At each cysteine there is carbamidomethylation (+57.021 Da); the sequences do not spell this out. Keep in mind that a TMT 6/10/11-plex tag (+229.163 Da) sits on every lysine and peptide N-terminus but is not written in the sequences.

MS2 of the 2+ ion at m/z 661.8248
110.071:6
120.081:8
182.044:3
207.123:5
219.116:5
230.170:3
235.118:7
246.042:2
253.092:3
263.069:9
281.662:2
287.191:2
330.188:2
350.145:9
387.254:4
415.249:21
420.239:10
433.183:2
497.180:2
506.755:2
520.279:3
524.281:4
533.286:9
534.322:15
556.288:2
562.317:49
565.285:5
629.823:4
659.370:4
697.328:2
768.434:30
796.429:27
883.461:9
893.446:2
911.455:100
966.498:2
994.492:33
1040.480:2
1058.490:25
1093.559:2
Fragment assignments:
287.191,b1 +G
415.249,b2 +Q
562.317,b3 +F
659.370,b4 +P
796.429,b5 +H
911.455,b6 +D
1058.490,b7 +M[+15.9949]
697.328,y6-CH4SO
893.446,b6-H2O
994.492,b7-CH4SO
1040.480,b7-H2O
1093.559,b8-CH4SO
387.254,a2
534.322,a3
768.434,a5
883.461,a6
629.823,precursor-CH4SO^2
207.123,internal PH-CO
235.118,internal PH
253.092,internal HD
263.069,internal DM[+15.9949]
350.145,internal PHD
497.180,internal PHDM[+15.9949]
110.071,immonium H
120.081,immonium F
230.170,tag ion
Possible identities: {"GQFPHDM[+15.9949]VF": 0.99}
Modified residues: oxidation on M7; Molecular formula: C58[13C]4H88N13[15N]O16S; Theoretical neutral mass: 1321.6328 Da; Error: +1.7 ppm; Matched intensity: 88%; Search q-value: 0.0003; Protein: Large ribosomal subunit protein eL6 (NEMVEDRAFT_v1g236919, A7S4S4); Location: 236-244; Organism: Nematostella vectensis; Precursor neutral mass: 1321.635 Da

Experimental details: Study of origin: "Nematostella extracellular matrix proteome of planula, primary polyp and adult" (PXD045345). Sample organism: Nematostella vectensis. Peptides were generated by digestion with trypsin. The experiment used Q Exactive as its mass spectrometer.